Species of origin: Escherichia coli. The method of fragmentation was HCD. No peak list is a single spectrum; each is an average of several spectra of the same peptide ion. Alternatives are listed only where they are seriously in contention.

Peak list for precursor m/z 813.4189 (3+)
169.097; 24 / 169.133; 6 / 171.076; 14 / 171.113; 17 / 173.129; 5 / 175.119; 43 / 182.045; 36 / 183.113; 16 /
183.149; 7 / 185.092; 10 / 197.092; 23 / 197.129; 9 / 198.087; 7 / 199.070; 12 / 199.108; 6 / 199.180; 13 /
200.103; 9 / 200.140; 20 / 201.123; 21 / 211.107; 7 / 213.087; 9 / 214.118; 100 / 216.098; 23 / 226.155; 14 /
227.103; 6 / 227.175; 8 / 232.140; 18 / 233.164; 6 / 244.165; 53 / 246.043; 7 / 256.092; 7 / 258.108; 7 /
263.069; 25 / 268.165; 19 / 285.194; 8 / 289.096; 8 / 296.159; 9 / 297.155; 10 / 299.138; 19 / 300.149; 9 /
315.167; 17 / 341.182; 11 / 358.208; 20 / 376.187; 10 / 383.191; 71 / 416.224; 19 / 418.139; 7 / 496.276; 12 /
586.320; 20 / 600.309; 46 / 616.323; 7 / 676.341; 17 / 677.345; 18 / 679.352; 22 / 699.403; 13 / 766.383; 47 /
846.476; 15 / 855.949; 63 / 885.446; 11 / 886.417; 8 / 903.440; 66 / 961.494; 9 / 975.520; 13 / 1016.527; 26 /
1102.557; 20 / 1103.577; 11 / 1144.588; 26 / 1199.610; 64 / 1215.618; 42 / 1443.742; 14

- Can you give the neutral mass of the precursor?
  The expression (m/z − 1.00728) × 3 evaluates to 2437.235 Da.

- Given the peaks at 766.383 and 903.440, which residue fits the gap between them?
  The difference is 137.057, which corresponds to histidine (H), residue mass 137.059.

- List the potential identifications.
  VNINTGEPGLDIAQIHSGQYVGR (prob. 99%)

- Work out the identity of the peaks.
  175.119 y1, 197.092 b2-NH3, 214.118 b2, 232.140 y2, 268.165 internal PGL, 383.191 internal PGLD, 496.276 internal PGLDI, 679.352 y6, 766.383 y7, 855.949 y16++, 886.417 y8-NH3, 903.440 y8, 1016.527 y9, 1144.588 y10, 1215.618 y11, 1443.742 y13

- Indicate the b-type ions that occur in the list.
  b2.

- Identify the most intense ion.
  At m/z 214.118: b2, corresponding to the first 2 residues (VN), charge 1+.